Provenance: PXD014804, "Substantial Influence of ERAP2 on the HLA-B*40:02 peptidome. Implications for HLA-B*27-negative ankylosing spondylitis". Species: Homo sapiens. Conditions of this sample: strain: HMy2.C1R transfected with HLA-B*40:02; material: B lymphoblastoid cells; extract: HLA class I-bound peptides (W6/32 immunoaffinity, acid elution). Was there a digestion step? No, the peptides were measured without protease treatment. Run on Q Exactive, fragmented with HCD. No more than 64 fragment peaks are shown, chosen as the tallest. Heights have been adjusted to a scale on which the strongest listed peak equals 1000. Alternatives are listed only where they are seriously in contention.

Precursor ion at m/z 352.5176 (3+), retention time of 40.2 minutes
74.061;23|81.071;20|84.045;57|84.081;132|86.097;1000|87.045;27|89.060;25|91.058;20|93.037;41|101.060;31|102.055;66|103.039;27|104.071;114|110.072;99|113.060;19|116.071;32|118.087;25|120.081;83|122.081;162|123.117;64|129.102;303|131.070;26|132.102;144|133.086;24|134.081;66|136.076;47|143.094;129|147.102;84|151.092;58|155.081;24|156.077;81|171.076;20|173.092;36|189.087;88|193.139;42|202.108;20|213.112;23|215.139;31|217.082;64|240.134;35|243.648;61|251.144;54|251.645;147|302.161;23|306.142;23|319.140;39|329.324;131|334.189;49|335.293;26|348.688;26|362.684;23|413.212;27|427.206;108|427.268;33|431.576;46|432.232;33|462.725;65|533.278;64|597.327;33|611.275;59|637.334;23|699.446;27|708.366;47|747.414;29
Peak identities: 132.102 = y1, 217.082 = b2, 173.092 = b3++, 611.275 = b5, 306.142 = b5++, 362.684 = b6++, 427.206 = b7++, 462.725 = b8++, 189.087 = a2, 84.045 = immonium E-H2O, 84.081 = immonium K-NH3, 86.097 = immonium L/I, 102.055 = immonium E, 110.072 = immonium H
Possible peptides:
  SEKEHLEAL (0.99)
Modifications: none
Formula: C45H74N12O17
Calculated mass: 1054.5295 Da
Precursor mass error: +1.4 ppm
Matched intensity: 43%
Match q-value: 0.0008
Protein match: Conserved oligomeric Golgi complex subunit 6 (COG6, Q9Y2V7)
Residues: 321-329
Order taken from the database: S1-E2, E4-H5